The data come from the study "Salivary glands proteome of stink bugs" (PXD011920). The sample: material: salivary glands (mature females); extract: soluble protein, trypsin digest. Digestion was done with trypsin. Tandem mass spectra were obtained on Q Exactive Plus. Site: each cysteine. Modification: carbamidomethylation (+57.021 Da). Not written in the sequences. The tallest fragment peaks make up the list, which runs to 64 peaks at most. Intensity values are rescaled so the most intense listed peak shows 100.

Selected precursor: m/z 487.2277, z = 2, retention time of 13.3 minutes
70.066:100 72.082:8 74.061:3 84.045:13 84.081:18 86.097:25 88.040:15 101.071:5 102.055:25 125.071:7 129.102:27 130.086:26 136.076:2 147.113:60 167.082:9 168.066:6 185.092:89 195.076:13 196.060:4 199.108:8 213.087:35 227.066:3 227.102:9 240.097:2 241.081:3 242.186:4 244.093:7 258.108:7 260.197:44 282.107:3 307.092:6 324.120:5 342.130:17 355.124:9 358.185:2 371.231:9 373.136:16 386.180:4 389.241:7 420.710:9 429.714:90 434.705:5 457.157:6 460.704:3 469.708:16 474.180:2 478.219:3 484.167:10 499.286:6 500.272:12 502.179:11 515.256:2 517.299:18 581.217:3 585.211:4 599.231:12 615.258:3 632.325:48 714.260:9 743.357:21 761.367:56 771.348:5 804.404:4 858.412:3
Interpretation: DPEDQEIK [0.99]
Modified residues: none; Elemental formula: C40H64N10O18; Calculated monoisotopic mass: 972.4400 Da; Error: +0.9 ppm; Explained intensity: 89%; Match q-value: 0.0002; Measured neutral mass: 972.441 Da; Residues whose order the peaks leave open: none
What each peak is:
- 70.07: Imm-P
- 84.05: Imm-E-H2O
- 84.08: Imm-K-NH3
- 86.10: Imm-L/I
- 88.04: a1+
- 101.07: Imm-Q
- 102.06: Imm-E
- 129.10: y1-H2O+
- 130.09: y1-NH3+
- 147.11: y1+
- 185.09: a2+
- 195.08: b2-H2O+
- 199.11: internal PE-CO
- 213.09: b2+
- 227.10: internal PE
- 240.10: internal QE-H2O
- 242.19: y2-H2O+
- 244.09: internal DQ
- 258.11: internal QE
- 260.20: y2+
- 324.12: b3-H2O+
- 342.13: b3+
- 355.12: internal EDQ-H2O
- 371.23: y3-H2O+
- 373.14: internal EDQ
- 389.24: y3+
- 420.71: y7-H2O++
- 429.71: y7++
- 457.16: b4+
- 478.22: parent-H2O++
- 499.29: y4-H2O+
- 500.27: y4-NH3+
- 502.18: internal EDQE
- 517.30: y4+
- 585.21: b5+
- 599.23: internal PEDQE
- 632.33: y5+
- 714.26: b6+
- 743.36: y6-H2O+
- 761.37: y6+